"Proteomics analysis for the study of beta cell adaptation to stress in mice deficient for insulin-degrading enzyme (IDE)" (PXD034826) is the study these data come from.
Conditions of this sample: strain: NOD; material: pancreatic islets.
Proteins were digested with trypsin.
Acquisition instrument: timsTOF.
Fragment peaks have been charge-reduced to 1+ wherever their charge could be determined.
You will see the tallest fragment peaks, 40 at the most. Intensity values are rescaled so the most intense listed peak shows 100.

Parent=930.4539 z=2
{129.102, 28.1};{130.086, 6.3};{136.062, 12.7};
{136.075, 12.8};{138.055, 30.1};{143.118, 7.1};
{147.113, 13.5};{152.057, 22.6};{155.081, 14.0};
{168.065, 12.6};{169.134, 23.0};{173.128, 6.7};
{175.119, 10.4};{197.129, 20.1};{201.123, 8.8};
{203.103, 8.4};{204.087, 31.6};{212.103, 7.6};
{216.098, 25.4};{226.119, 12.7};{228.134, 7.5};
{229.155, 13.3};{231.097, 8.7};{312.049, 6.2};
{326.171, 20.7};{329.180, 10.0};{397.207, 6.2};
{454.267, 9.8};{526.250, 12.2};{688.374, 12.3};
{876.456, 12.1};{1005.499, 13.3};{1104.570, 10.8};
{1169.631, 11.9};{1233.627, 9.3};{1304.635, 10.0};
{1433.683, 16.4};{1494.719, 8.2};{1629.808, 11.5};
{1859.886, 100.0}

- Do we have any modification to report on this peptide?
  No modification to report.

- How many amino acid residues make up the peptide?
  Residues: 17.

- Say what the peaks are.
  229.155 y2 +PL
454.267 y4 +PQ
688.374 y6 +PH
876.456 y8 +ST
1005.499 y9 +E
1104.570 y10 +V
1233.627 y11 +E
1304.635 y12 +A
1433.683 y13 +E
1629.808 y15 +PV
231.097 b2 +TE
203.103 a2
326.171 int(EPV)
397.207 int(PVEA)
526.250 int(PVEAE)

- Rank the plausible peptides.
  TEPVEAEVESTPHPQPL
ID confidence: near certain, 99%
Alternatives: none found

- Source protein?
  Band 4.1-like protein 3 (Epb41l3, Q9WV92), residues 669 to 685.

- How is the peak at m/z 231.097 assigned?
  m/z 231.097 = b2; the first 2 residues (TE), charge 1+.

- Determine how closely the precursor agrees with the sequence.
  The m/z should be 930.4547 in theory, so the error is -0.9 ppm.